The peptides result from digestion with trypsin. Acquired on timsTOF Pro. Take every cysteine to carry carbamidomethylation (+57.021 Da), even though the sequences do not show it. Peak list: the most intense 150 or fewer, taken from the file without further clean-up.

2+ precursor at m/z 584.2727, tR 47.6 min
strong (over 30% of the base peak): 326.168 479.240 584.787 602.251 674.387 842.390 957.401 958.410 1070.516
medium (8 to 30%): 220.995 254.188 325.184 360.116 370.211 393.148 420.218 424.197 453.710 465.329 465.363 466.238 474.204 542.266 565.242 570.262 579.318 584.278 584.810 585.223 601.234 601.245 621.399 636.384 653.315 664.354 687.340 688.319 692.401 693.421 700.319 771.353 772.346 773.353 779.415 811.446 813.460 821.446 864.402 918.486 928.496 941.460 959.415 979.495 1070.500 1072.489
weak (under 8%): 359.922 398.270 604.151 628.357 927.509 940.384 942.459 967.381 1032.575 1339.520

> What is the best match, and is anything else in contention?
PLDAAVECHR, high

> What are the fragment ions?
326.168: b3+
584.278: prec++
601.245: y4+
700.319: y5+
771.353: y6+
842.390: y7+
940.384: y8-NH3+
1070.500: y9+

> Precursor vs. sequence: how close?
Calc. m/z 584.2824, error -16.6 ppm.

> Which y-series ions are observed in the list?
y4, y5, y6, y7 and y9.

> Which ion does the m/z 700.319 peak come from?
The peak at m/z 700.319 is y5+: the last 5 residues (VECHR), charge 1+.